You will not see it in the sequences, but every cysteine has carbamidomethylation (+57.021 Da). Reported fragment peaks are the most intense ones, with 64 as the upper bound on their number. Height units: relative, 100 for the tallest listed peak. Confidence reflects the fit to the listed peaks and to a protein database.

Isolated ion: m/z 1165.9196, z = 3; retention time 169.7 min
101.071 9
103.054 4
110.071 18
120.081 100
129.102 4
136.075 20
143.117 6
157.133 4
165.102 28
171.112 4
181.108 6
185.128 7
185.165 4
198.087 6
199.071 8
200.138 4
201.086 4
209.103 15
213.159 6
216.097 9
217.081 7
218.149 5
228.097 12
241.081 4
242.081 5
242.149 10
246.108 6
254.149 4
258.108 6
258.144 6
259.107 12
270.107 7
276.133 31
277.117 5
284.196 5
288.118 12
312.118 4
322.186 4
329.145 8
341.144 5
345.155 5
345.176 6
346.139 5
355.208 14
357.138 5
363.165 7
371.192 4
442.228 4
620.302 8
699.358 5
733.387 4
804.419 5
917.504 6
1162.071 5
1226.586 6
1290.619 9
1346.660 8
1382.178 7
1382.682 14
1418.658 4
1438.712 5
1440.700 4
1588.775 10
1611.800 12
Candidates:
#1 FQSSAVLALQEASEAYLVGLFEDTNLCAIHAK [0.90]
PTMs: only the fixed ones
Formula: C156H243N39O50S
Error: -0.6 ppm
Backbone bonds with an ion: 11 of 31
Interpreted peaks:
101.071 9 imm Q
103.054 4 unassigned
110.071 18 imm H
120.081 100 imm F
129.102 4 y1-H2O
136.075 20 imm Y
143.117 6 int. AV-CO
157.133 4 int. LA-CO
165.102 28 unassigned
171.112 4 int. AV
181.108 6 int. HA-CO
185.128 7 int. LA
185.165 4 int. VL-CO
198.087 6 int. QS-H2O
199.071 8 int. SE-H2O
200.138 4 y2-H2O
201.086 4 int. EA
209.103 15 int. HA
213.159 6 int. VL
216.097 9 int. QS
217.081 7 int. SE
218.149 5 y2
228.097 12 int. SSA-H2O
241.081 4 unassigned
242.081 5 unassigned
242.149 10 int. LQ
246.108 6 int. SSA
254.149 4 unassigned
258.108 6 int. QE
258.144 6 int. SAV
259.107 12 b2-NH3
270.107 7 int. EAS-H2O
276.133 31 b2
277.117 5 int. FE
284.196 5 int. AVL
288.118 12 int. EAS
312.118 4 unassigned
322.186 4 int. AIH
329.145 8 int. QEA
341.144 5 unassigned
345.155 5 b3-H2O
345.176 6 int. SSAV
346.139 5 b3-NH3
355.208 14 y3
357.138 5 unassigned
363.165 7 b3
371.192 4 int. LQE
442.228 4 int. ALQE
620.302 8 b6
699.358 5 y6
733.387 4 b7
804.419 5 b8
917.504 6 b9
1162.071 5 unassigned
1226.586 6 unassigned
1290.619 9 unassigned
1346.660 8 y24^2
1382.178 7 y25^2
1382.682 14 y25^2 iso1
1418.658 4 y12
1438.712 5 y26^2
1440.700 4 unassigned
1588.775 10 y14
1611.800 12 unassigned

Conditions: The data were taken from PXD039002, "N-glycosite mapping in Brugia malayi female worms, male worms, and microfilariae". The sample was taken from Brugia malayi. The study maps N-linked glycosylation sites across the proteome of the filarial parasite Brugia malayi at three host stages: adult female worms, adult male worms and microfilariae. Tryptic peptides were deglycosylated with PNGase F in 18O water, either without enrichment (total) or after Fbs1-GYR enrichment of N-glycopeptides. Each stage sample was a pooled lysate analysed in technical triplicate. Recorded for this sample: material: microfilariae; time: microfilariae; treatment: PNGase F deglycosylation in 18O water; extract: total tryptic peptides (no enrichment). Enzyme: trypsin. Acquisition details: instrument Q Exactive, fragmentation HCD.